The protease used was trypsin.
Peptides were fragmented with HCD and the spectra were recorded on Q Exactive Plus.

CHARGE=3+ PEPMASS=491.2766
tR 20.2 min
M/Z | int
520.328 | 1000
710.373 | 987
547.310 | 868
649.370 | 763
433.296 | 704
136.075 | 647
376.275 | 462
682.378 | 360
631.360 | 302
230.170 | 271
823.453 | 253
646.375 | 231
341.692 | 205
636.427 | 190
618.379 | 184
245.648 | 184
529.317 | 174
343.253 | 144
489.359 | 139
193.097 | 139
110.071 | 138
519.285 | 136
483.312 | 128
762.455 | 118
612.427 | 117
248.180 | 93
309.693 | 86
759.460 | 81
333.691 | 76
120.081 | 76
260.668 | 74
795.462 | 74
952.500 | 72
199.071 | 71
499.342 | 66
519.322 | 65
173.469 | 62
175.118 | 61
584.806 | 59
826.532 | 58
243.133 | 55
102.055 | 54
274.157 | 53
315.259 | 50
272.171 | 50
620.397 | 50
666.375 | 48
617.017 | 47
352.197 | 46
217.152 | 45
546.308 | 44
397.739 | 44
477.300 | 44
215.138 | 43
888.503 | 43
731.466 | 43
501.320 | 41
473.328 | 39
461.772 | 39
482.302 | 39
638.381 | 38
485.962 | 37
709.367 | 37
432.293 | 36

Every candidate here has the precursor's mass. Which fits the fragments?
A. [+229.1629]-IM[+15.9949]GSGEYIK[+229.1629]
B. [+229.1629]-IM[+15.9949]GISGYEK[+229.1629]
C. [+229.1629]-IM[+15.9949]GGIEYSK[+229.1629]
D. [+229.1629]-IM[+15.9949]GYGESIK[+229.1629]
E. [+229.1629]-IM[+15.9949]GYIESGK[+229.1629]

Answer: E
Matching the b and y ions to the spectrum gives 4 for A, 3 for B, 3 for C, 6 for D and 12 for E.

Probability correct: 0.99
Fragment ions:
| m/z | ion |
|---|---|
| 102.055 | imm. E |
| 136.075 | imm. Y |
| 215.138 | internal IE-CO |
| 217.152 | y2++ |
| 230.170 | tag ion |
| 243.133 | internal IE |
| 260.668 | y3++ |
| 315.259 | a1 |
| 343.253 | b1 |
| 376.275 | y1 |
| 433.296 | y2 |
| 483.312 | b3-CH4SO |
| 520.328 | y3 |
| 547.310 | b3 |
| 631.360 | y4-H2O |
| 646.375 | b4-CH4SO |
| 649.370 | y4 |
| 682.378 | a4 |
| 710.373 | b4 |
| 759.460 | b5-CH4SO |
| 762.455 | y5 |
| 795.462 | a5 |
| 823.453 | b5 |
| 888.503 | b6-CH4SO |
| 952.500 | b6 |